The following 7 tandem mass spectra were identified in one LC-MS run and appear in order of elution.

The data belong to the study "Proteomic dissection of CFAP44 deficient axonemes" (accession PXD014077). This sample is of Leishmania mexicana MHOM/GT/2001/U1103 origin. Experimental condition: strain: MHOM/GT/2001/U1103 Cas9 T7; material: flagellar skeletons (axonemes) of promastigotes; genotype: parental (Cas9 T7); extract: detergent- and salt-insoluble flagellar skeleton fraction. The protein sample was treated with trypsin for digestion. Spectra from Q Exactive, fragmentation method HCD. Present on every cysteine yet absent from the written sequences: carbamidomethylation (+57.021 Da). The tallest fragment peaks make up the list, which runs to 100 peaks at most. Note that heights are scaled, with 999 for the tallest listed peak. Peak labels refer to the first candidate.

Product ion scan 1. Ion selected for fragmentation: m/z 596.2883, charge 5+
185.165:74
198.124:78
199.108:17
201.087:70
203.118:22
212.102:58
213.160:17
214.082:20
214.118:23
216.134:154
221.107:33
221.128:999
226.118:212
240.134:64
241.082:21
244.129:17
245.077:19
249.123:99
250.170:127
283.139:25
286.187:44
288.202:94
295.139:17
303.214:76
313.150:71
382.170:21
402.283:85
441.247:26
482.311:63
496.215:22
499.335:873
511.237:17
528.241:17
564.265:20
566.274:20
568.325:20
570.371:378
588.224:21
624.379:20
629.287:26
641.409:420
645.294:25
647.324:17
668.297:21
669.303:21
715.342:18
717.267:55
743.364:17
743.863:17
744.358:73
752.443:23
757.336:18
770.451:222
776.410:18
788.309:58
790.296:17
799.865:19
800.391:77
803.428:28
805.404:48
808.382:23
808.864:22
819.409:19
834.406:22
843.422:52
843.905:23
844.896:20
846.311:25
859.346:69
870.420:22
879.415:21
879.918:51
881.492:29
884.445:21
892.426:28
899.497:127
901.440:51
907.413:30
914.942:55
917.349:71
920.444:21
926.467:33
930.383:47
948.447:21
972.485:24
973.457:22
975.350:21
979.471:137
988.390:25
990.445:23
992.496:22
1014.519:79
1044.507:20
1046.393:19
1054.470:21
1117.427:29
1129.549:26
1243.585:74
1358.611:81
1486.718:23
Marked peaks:
221.128 → a2
499.335 → y4
641.409 → y6
570.371 → y5
770.451 → y7
226.118 → internal PQ
216.134 → internal SK
250.170 → y4^2
899.497 → y8
249.123 → b2
402.283 → y3
1358.611 → y12
1014.519 → y9
198.124 → internal PQ-CO
303.214 → y2
1243.585 → y11
313.150 → internal PQS
201.087 → internal AE
240.134 → internal AAP
482.311 → y4-NH3
914.942 → y17^2
286.187 → y2-NH3
881.492 → y8-H2O
1129.549 → y10
441.247 → y8-H2O^2
843.905 → y15^2
752.443 → y7-H2O
808.382 → y14^2
1486.718 → y13
214.118 → internal AAA
870.420 → y16-H2O^2
879.415 → y16^2
920.444 → b9
566.274 → b12-H2O^2
624.379 → y6-NH3
245.077 → internal DE
799.865 → y14-NH3^2
743.863 → y13^2
295.139 → internal PQS-H2O
528.241 → internal PQSSGA
244.129 → internal KD
Best candidate: TFSKPQSSGAGTAAAEKDNDDEEAAPVKR
Reliability: 99%
Close rivals: none
Mods: none; Chemical formula: C123H197N37O49; Explained intensity: 71%; Residues the ladder does not order: T1-F2, S3-G9, A10-T12, K28-R29

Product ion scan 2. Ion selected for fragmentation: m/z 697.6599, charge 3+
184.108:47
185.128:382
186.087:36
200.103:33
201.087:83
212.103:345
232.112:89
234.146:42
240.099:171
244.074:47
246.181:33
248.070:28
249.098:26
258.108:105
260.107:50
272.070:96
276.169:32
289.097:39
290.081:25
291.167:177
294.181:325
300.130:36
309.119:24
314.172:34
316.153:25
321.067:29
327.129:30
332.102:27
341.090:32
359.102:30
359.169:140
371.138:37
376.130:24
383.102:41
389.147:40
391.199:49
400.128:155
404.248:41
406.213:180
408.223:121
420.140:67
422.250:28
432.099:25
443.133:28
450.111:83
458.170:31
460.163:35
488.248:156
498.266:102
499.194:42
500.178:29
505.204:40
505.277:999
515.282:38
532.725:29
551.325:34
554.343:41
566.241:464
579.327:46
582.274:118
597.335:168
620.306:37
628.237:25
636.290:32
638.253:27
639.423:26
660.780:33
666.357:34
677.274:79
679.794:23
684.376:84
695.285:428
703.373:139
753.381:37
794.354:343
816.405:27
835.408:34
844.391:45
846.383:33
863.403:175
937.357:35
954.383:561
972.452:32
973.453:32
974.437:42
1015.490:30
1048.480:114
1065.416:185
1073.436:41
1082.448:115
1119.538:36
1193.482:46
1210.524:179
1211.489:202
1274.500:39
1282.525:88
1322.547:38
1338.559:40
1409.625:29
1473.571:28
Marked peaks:
505.277 → y4
185.128 → b2
294.181 → y2
488.248 → y4-NH3
359.169 → internal RDS
408.223 → y3
391.199 → y3-NH3
620.306 → y5
835.408 → b7
276.169 → y2-H2O
327.129 → internal DPN
679.794 → b12^2
Best candidate: LAQHNRDSSM(+15.99)DSLDPNFK
Reliability: 90%
Close rivals: none
Mods: oxidation on M10; Chemical formula: C86H135N27O32S; Explained intensity: 25%; Residues the ladder does not order: L1-A2, Q3-D7, S8-S12, F17-K18
Likely interfering peptide: LAEQCVECCVK [z=2] - y2 246.181, b3 314.172, y3 406.213, y4 566.241, y5 695.285, y6 794.354, y7 954.383, y8 1082.448, y9 1211.489, y10 1282.525

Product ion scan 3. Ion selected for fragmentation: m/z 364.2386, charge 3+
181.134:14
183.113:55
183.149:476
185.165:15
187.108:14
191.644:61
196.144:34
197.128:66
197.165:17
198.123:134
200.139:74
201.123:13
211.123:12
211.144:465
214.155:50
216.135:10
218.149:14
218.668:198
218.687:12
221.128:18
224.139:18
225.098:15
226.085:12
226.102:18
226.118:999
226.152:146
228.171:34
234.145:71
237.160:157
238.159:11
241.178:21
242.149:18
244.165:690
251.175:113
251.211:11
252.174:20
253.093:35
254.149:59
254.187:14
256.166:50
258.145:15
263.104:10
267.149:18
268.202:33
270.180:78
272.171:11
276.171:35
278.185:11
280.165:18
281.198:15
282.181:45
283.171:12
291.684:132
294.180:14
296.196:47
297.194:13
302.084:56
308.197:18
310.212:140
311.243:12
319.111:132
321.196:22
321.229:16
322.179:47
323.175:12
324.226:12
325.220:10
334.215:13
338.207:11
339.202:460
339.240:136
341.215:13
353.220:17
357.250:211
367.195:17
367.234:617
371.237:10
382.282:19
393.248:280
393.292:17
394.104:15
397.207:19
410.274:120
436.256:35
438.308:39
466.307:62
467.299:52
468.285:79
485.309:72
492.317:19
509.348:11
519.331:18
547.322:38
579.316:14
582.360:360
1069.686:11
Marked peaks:
244.165 → y2
339.202 → internal PQL
582.360 → y5
393.248 → b4-NH3
357.250 → y3
310.212 → internal PLV
339.240 → y3-H2O
291.684 → y5^2
410.274 → b4
468.285 → y4-NH3
200.139 → b2
485.309 → y4
197.128 → b4-NH3^2
183.113 → b2-NH3
467.299 → y4-H2O
438.308 → internal KPLV
436.256 → internal PQLP
492.317 → b5-NH3
382.282 → a4
280.165 → b3-NH3
341.215 → y6^2
297.194 → b3
283.171 → y5-NH3^2
509.348 → b5
Best candidate: AKPLVPQLPK
Reliability: 99%
Close rivals: none
Mods: none; Chemical formula: C52H91N13O12; Explained intensity: 39%; Residues the ladder does not order: A1-K2, P9-K10

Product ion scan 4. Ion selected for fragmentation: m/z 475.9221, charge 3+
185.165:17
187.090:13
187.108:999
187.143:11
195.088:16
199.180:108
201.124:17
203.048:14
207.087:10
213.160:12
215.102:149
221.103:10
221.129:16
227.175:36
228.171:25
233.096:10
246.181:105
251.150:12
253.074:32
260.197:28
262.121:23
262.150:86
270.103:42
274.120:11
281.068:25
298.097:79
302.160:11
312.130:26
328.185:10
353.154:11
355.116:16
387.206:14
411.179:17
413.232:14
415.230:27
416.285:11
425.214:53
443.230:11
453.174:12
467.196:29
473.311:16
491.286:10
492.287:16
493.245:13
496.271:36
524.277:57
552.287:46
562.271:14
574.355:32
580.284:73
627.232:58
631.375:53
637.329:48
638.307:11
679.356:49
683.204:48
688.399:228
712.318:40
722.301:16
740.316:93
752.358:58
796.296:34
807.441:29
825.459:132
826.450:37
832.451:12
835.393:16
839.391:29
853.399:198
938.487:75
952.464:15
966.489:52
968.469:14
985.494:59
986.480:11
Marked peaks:
187.108 → a2
688.399 → y8
215.102 → b2
825.459 → y9
199.180 → internal LL-CO
246.181 → y2
298.097 → internal CH
985.494 → y10
631.375 → y7
270.103 → internal CH-CO
227.175 → internal LL
574.355 → y6
807.441 → y9-H2O
228.171 → y2-H2O
185.165 → internal VL-CO
411.179 → internal LCH
473.311 → y5
195.088 → internal HG
355.116 → internal CHG
413.232 → y9^2
387.206 → internal LLC
968.469 → y10-NH3
493.245 → y10^2
213.160 → internal VL
416.285 → y4
274.120 → internal LC
353.154 → internal HGGT
328.185 → b3
Best candidate: DVLLCHGGTGGLVK
Reliability: 99%
Close rivals: none
Mods: only the fixed ones; Chemical formula: C61H104N18O19S; Explained intensity: 58%; Residues the ladder does not order: D1-V2, G11-L12, V13-K14

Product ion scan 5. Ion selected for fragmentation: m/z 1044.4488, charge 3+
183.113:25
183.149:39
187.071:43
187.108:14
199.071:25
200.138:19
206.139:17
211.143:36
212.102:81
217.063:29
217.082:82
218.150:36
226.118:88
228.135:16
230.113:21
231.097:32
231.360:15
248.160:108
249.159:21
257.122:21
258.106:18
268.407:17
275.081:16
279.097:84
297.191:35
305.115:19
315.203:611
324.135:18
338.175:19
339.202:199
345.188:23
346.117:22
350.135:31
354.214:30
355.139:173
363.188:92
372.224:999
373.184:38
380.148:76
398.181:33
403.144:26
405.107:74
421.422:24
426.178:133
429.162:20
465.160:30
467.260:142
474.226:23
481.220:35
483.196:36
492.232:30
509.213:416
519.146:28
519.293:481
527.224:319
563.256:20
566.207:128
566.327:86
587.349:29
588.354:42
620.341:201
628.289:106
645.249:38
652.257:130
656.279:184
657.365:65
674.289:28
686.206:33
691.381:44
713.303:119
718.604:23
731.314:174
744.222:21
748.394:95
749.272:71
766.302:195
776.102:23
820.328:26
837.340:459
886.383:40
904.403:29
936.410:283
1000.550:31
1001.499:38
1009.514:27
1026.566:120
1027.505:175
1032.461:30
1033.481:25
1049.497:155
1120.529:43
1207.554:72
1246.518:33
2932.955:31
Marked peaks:
837.340 → y7
936.410 → y8
339.202 → internal PLQ
766.302 → y6
1049.497 → y9
467.260 → internal PLQQ
652.257 → y5
566.207 → b5
248.160 → y2
363.188 → y3
566.327 → internal PLQQV
405.107 → internal CED
1207.554 → y11
749.272 → y6-NH3
187.071 → b2
1120.529 → y10
886.383 → b8-H2O
645.249 → b6-H2O
350.135 → b3
465.160 → b4
492.232 → y4
1032.461 → b9
904.403 → b8
519.146 → internal NCED
346.117 → internal ANC
Best candidate: DAYDTPLQQVTEEDGDM(+15.99)SALVANCEDTK
Reliability: 99%
Close rivals: none
Mods: oxidation on M17; Chemical formula: C127H199N33O55S2; Explained intensity: 30%; Residues the ladder does not order: D1-A2, P6-Q8, V10-M17, T27-K28

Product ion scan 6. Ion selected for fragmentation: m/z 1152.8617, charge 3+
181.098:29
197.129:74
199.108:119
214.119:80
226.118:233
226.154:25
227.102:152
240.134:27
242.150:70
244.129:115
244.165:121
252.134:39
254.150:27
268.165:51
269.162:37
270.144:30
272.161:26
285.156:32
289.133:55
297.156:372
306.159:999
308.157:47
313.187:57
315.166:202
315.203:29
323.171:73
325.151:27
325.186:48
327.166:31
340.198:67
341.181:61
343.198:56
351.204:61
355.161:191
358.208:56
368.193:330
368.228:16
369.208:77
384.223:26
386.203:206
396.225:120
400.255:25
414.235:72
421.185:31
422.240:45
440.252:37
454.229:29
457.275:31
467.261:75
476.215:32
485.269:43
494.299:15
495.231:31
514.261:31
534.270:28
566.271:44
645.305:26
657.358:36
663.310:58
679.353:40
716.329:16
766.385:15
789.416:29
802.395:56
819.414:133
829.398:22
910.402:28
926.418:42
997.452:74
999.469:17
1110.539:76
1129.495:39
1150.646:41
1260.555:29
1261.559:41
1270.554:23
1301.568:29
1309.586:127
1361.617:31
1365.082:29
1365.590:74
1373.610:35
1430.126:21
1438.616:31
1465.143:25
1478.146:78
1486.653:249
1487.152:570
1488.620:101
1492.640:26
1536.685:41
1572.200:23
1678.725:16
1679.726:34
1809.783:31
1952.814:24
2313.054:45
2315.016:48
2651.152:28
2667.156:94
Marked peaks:
306.159 → y2
1487.152 → y25^2 13C
297.156 → b4-H2O
368.193 → b5-H2O
1486.653 → y25^2
226.118 → internal QP
386.203 → b5
315.166 → b4
355.161 → internal PEQ
227.102 → internal PE
819.414 → y6
1309.586 → y22^2
199.108 → internal PT
244.129 → internal AAT
214.119 → b3
1478.146 → y25-NH3^2
467.261 → b6-H2O
1365.590 → y23-NH3^2 13C
197.129 → internal VP
663.310 → y5
358.208 → a5
343.198 → internal ATAV
802.395 → y6-NH3
289.133 → y2-NH3
268.165 → internal AVP
485.269 → b6
1261.559 → y10-NH3 13C
1373.610 → y23^2
476.215 → internal PTYN
514.261 → internal DREL
1809.783 → y14-NH3
327.166 → internal QPT
421.185 → y3
457.275 → a6
1361.617 → y11-NH3
1365.082 → y23-NH3^2
454.229 → internal VPEQ
181.098 → internal PT-H2O
1260.555 → y10-NH3
534.270 → y4
254.150 → internal TAV-H2O
645.305 → y5-H2O
1492.640 → y12-NH3
272.161 → internal TAV
716.329 → internal PEQPTY
1678.725 → y13-NH3
Best candidate: AAATAVPEQPTYNSSAAMWMTTNQDRELDMR
Reliability: 90%
Close rivals: none
Mods: none; Chemical formula: C144H226N42O51S3; Explained intensity: 69%; Residues the ladder does not order: P7-E8, P10-D25, M30-R31

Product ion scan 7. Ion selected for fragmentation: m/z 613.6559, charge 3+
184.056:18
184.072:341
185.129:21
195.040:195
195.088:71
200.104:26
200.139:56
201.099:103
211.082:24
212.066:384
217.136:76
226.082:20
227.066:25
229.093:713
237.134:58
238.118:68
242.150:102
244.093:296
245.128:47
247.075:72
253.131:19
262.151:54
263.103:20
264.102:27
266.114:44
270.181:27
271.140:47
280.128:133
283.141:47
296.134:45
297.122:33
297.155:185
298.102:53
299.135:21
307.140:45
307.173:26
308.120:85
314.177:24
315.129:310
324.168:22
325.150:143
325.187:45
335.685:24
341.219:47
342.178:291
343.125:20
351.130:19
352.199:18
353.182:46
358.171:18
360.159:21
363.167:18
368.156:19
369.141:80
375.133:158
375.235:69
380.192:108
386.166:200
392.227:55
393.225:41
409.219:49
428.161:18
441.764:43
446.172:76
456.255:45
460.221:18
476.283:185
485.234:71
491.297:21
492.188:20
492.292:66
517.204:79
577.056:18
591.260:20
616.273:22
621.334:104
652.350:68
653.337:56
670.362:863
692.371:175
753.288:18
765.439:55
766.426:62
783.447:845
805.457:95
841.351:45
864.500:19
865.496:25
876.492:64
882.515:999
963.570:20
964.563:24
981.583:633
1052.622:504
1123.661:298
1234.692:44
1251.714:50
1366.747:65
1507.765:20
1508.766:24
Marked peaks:
882.515 → y8
670.362 → y6
783.447 → y7
229.093 → b2
981.583 → y9
1052.622 → y10
212.066 → b2-NH3
315.129 → internal DQA
1123.661 → y11
244.093 → internal DQ
342.178 → b3
386.166 → internal DQAA
476.283 → y4
375.133 → internal MDQ
325.150 → b3-NH3
201.099 → a2
242.150 → internal AAV
446.172 → internal MDQA
247.075 → internal MD
195.088 → internal GH
375.235 → y3
652.350 → y6-H2O
1366.747 → y13
766.426 → y7-NH3
653.337 → y6-NH3
392.227 → y7^2
765.439 → y7-H2O
262.151 → y2
1251.714 → y12
409.219 → internal IGHT
245.128 → y2-NH3
271.140 → internal QAA
341.219 → internal AAVV
841.351 → b8-NH3
296.134 → internal GHT
1234.692 → y12-NH3
441.764 → y8^2
270.181 → internal AVV
307.173 → y5^2
200.104 → internal QA
865.496 → y8-NH3
335.685 → y6^2
211.082 → b2-H2O
964.563 → y9-NH3
324.168 → b3-H2O
360.159 → internal LMD
491.297 → y9^2
963.570 → y9-H2O
864.500 → y8-H2O
352.199 → internal HTL
Best candidate: NNLMDQAAVVIGHTLSR
Reliability: 99%
Close rivals: none
Mods: none; Chemical formula: C77H131N25O25S; Explained intensity: 74%; Residues the ladder does not order: S16-R17